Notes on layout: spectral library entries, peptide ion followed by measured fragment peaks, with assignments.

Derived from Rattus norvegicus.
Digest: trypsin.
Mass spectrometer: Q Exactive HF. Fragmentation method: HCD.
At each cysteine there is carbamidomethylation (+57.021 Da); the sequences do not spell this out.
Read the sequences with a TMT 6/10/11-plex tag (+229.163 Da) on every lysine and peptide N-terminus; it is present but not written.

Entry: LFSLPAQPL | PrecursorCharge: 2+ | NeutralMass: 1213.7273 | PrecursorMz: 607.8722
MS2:
peak_mz 101.0714, rel 5, ion imm. Q / peak_mz 102.0554, rel 3 / peak_mz 104.0532, rel 4 / peak_mz 120.0813, rel 16, ion imm. F / peak_mz 133.0862, rel 20 / peak_mz 169.0962, rel 3 / peak_mz 173.1493, rel 4 / peak_mz 177.1126, rel 6
peak_mz 183.1494, rel 3 / peak_mz 186.1239, rel 3 / peak_mz 188.1599, rel 3 / peak_mz 216.7654, rel 6 / peak_mz 216.7920, rel 11 / peak_mz 229.1548, rel 43, ion y2 / peak_mz 230.1711, rel 45, ion intact tag / peak_mz 284.1400, rel 3
peak_mz 297.1563, rel 6 / peak_mz 343.2558, rel 4, ion b1 / peak_mz 349.2437, rel 16 / peak_mz 376.2764, rel 10 / peak_mz 377.2380, rel 22 / peak_mz 412.1960, rel 3 / peak_mz 433.2980, rel 11 / peak_mz 473.3285, rel 6
peak_mz 490.3224, rel 5, ion b2 / peak_mz 498.2632, rel 3 / peak_mz 506.2822, rel 6 / peak_mz 507.2718, rel 5 / peak_mz 524.3067, rel 6 / peak_mz 527.7813, rel 5 / peak_mz 541.7803, rel 5 / peak_mz 546.3829, rel 6
peak_mz 550.7856, rel 100 / peak_mz 577.3577, rel 11, ion b3 / peak_mz 590.3154, rel 4 / peak_mz 592.3174, rel 6 / peak_mz 598.3232, rel 7 / peak_mz 602.2955, rel 3 / peak_mz 662.4446, rel 6, ion a4 / peak_mz 672.4310, rel 5, ion b4-H2O
peak_mz 690.4401, rel 24, ion b4 / peak_mz 703.4002, rel 4 / peak_mz 705.4046, rel 4 / peak_mz 724.3327, rel 6 / peak_mz 830.4002, rel 3 / peak_mz 836.4414, rel 5 / peak_mz 837.4159, rel 39 / peak_mz 839.4103, rel 3
peak_mz 858.5283, rel 6, ion b6 / peak_mz 863.4945, rel 7 / peak_mz 875.5488, rel 4 / peak_mz 913.4432, rel 6 / peak_mz 931.4541, rel 5 / peak_mz 943.4350, rel 4 / peak_mz 945.4417, rel 3 / peak_mz 946.4490, rel 5
peak_mz 958.5891, rel 4, ion a7 / peak_mz 984.4845, rel 10 / peak_mz 986.5884, rel 7, ion b7 / peak_mz 1039.4971, rel 4 / peak_mz 1041.5022, rel 3 / peak_mz 1055.5228, rel 10 / peak_mz 1056.5236, rel 28 / peak_mz 1059.5316, rel 25
Reliability: 98%